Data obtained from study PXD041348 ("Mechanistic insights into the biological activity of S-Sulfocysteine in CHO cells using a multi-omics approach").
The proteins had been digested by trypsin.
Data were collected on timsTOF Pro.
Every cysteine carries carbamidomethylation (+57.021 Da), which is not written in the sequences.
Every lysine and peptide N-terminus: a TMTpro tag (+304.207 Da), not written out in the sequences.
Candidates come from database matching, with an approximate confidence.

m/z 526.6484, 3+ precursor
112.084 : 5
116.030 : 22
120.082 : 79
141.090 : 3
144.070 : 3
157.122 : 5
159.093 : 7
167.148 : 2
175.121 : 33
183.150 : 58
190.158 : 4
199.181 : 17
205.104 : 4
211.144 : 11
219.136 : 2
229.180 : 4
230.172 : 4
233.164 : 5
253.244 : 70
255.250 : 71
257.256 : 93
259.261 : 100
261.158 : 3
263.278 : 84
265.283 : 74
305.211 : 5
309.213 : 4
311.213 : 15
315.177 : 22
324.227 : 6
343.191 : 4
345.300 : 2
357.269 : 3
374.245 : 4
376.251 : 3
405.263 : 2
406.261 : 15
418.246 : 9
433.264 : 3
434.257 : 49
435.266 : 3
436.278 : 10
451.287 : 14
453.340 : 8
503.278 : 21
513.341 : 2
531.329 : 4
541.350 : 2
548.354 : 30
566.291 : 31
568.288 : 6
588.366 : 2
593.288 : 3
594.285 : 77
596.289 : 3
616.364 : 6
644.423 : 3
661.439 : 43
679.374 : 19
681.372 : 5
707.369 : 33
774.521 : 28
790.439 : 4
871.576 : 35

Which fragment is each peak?
Imm-F = 120.08, b2 = 594.29, b1 = 434.26, y5 = 661.44, y7 = 871.58, b3 = 707.37, y1 = 175.12, a2 = 566.29, y4 = 548.35, y6 = 774.52, a3 = 679.37, a1 = 406.26, y3-NH3 = 418.25, LPL internal = 324.23, tag ion = 305.21, y4-NH3 = 531.33, IIF internal = 374.25, y3 = 435.27

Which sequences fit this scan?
{"ECLPLIIFLR": 0.99}

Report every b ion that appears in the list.
b1, b2 and b3.

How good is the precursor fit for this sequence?
With a calculated m/z of 526.6518, the error comes to -6.4 ppm.

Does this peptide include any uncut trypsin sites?
No missed sites.